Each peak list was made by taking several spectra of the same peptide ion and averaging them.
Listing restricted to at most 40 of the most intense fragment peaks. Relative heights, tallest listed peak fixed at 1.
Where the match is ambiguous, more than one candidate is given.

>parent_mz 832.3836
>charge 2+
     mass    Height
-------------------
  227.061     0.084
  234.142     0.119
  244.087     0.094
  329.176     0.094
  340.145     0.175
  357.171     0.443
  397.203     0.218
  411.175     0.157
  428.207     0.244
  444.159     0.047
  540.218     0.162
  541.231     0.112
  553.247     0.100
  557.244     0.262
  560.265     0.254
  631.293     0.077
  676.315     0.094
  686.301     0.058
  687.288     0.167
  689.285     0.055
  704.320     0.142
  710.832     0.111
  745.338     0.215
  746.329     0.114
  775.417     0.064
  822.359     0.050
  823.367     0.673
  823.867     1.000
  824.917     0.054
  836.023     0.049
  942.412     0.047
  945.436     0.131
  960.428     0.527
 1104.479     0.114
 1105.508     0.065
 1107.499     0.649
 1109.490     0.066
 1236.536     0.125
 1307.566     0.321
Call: QDIAEFQSNAYYSK
Reliability: 0.99
Share of listed intensity explained: 91% | Bond coverage: 10 of 13
Peak identities:
m/z 234.142: y_2
m/z 397.203: y_3
m/z 560.265: y_4
m/z 631.293: y_5
m/z 745.338: y_6
m/z 960.428: y_8
m/z 1107.499: y_9
m/z 1236.536: y_10
m/z 1307.566: y_11
m/z 710.832: y_12++
m/z 244.087: b_2
m/z 357.171: b_3
m/z 428.207: b_4
m/z 557.244: b_5
m/z 704.320: b_6
m/z 1104.479: b_10
m/z 942.412: y_8-H2O
m/z 227.061: b_2-NH3
m/z 340.145: b_3-NH3
m/z 411.175: b_4-NH3
m/z 540.218: b_5-NH3
m/z 686.301: b_6-H2O
m/z 687.288: b_6-NH3
m/z 329.176: a_3
m/z 676.315: a_6
m/z 823.367: p-H2O++
m/z 823.867: p-NH3++
m/z 541.231: b_5-NH3 isotope
m/z 746.329: y_6 isotope

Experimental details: Taxon: Zea mays. Ion dissociation was performed by CID.